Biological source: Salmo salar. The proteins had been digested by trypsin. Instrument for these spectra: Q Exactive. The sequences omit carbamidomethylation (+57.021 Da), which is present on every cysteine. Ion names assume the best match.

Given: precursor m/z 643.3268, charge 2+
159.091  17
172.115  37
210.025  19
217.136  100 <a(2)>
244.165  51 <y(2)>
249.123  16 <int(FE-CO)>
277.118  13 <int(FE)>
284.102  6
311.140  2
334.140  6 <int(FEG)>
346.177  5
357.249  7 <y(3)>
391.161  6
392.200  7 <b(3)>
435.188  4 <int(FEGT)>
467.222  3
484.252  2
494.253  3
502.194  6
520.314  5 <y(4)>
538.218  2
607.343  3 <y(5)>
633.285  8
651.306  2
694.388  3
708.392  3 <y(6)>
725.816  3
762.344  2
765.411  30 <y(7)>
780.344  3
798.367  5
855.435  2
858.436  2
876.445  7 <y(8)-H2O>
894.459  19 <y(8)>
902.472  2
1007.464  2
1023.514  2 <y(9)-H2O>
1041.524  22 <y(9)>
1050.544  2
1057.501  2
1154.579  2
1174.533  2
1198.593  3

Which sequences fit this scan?
MLFEGTSYLPK
Probability correct: 99%
Close rivals: none close

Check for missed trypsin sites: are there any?
None were missed.

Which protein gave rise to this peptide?
Apolipoprotein B-100 (LOC123723740, A0A1S3M8S7), residues 631 to 641; number of other genes with the same peptide: 1.